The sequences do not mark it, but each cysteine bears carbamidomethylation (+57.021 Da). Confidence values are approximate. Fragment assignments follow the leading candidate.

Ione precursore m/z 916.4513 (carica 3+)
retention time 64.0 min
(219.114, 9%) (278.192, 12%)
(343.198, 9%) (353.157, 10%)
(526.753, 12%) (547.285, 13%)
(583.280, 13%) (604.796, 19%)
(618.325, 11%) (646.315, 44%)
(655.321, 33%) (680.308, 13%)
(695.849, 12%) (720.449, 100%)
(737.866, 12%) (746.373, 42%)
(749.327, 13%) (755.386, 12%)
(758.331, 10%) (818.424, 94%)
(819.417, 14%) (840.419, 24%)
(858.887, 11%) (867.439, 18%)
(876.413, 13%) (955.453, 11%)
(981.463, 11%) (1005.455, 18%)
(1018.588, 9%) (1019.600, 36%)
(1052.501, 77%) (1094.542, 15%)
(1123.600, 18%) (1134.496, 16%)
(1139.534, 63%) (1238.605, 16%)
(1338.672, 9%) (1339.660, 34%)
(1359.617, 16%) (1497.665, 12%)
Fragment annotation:
- 353.16: b3+
- 526.75: y11++
- 583.28: y6+
- 604.80: b11++
- 646.32: b12-H2O++
- 655.32: b12++
- 695.85: b13-H2O++
- 746.37: b14-H2O++
- 755.39: b14++
- 840.42: y9+
- 955.45: y10+
- 981.46: b9+
- 1052.50: y11+
- 1094.54: b10+
- 1139.53: y12+
- 1238.61: y13+
- 1339.66: y14+
Call: TNHIGHTGYLNTVTVSPDGSLCASGGK(+4) [strong, 90%]
PTMs: a SILAC label on K27; Formula: C115H179[2H]4N35O41S; Theoretical neutral mass: 2746.3282 Da; Precursor error: +1.4 ppm; Explained intensity: 48%; Bond coverage: 12 of 26; Species: Homo sapiens; Neutral mass: 2746.332 Da; Order not fixed by the main ion series: T1-H3, I4-Y9, G19-L21, C22-K27

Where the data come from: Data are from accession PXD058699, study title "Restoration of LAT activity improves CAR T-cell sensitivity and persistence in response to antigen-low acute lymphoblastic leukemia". The sample under study is from Homo sapiens. Recorded for this sample: strain: Jurkat (CD22BBz CAR clone) co-incubated with NALM6; material: cells; time: 15 min co-incubation; extract: phosphopeptides (TiO2 and Fe-NTA enrichment); fraction: high pH fraction 11. Proteolysis: trypsin. Peptides were fragmented with HCD and the spectra were recorded on Q Exactive HF-X.